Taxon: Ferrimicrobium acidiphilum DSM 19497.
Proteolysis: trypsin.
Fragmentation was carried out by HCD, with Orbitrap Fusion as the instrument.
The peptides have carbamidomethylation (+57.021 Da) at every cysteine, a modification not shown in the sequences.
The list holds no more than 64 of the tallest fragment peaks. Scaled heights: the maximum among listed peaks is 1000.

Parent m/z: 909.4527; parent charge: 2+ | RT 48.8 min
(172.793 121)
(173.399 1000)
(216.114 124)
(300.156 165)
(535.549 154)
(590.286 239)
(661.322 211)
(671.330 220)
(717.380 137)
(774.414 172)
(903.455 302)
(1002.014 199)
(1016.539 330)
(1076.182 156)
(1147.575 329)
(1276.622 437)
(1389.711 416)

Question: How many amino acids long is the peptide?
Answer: Peptide length = 17 residues.

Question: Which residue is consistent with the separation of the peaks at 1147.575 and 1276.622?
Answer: It works out to 129.047, which fits glutamate (E) (residue mass 129.043).

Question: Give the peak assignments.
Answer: y6 590.29, y7 661.32, y8 774.41, y9 903.46, y10 1016.54, y11 1147.58, y12 1276.62, y13 1389.71, b3 300.16, b6 671.33

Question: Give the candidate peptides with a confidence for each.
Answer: DALEIEMLELAASAADR (confident, 99%)

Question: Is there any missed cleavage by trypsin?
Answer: No, none.

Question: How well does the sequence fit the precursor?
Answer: The m/z should be 909.4511 in theory, so the error is +1.7 ppm.

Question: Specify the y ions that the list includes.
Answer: y6, y7, y8, y9, y10, y11, y12 and y13.